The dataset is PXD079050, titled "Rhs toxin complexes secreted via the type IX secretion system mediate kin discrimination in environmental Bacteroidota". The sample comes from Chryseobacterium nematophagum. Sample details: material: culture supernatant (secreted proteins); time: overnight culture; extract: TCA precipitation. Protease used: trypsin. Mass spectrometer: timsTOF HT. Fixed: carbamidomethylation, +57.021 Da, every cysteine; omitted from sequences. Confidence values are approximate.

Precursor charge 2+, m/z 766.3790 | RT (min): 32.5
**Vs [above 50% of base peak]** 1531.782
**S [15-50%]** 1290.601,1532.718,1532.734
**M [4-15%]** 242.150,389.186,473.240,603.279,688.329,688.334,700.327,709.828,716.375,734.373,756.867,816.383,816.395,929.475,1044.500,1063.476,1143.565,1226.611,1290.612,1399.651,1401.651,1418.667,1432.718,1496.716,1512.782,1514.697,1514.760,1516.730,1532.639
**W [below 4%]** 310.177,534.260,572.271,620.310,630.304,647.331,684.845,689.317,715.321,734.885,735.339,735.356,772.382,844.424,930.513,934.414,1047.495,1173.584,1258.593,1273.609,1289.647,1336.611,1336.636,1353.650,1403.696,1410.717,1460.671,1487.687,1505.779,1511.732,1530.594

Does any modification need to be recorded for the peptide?
Modified: yes (oxidation on M3).

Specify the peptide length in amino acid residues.
It contains 12 residues.

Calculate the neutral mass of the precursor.
1530.743 Da, i.e. (m/z − 1.00728) × 2.

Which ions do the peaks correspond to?
310.177 y2, 473.240 y3, 688.329 y5, 816.383 y6, 929.475 y7, 1044.500 y8, 1143.565 y9, 1290.601 y10, 1418.667 y11, 709.828 y11 2+, 242.150 b2, 389.186 b3, 603.279 b5, 716.375 b6, 844.424 b7, 1226.611 y10-CH4SO, 1401.651 y11-NH3, 734.373 prec-CH4SO 2+

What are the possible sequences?
IQM(+15.99)VDLQSQYYK
Match confidence: 99%